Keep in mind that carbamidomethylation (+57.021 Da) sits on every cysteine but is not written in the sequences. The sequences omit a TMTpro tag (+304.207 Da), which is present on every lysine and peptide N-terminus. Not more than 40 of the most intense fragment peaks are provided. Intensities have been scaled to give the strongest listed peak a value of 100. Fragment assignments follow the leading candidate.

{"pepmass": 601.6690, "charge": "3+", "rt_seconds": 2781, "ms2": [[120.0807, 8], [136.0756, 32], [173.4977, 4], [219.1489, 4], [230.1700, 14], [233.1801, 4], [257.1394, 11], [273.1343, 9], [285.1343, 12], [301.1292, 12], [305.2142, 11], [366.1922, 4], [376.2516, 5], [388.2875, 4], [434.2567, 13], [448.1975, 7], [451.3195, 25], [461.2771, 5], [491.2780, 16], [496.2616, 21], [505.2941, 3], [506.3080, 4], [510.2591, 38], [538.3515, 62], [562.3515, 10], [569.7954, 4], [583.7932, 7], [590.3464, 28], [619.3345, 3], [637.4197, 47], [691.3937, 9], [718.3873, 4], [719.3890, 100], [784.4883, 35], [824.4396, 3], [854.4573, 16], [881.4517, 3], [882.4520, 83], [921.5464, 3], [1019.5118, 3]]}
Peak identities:
b4	719.39
b5	882.45
y2	538.35
y3	637.42
b6^2+	510.26
y4	784.49
Imm-Y	136.08
b3	590.35
y1	451.32
a5	854.46
b2	491.28
b1	434.26
int(YH)	301.13
int(HF)	285.13
int(HF-CO)	257.14
tag ion	305.21
a3	562.35
a4	691.39
int(YH-CO)	273.13
Imm-F	120.08
b7^2+	583.79
int(YHF)	448.20
y5^2+	461.28
y5	921.55
b6	1019.51
Top candidate: EGVEYHFVSK
Probability: 99%
Modified residues: only the fixed ones; Elemental formula: C71[13C]14H129N15[15N]4O23; Backbone bonds with an ion: 9 of 9; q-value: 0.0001; Organism: Rattus norvegicus; Neutral mass: 1801.985 Da

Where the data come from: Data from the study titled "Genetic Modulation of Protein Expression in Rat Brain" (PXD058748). Organism: Rattus norvegicus. Experimental condition: material: whole brain. The proteins underwent trypsin digestion. The mass spectrometer used was Orbitrap Fusion, with HCD as the fragmentation method.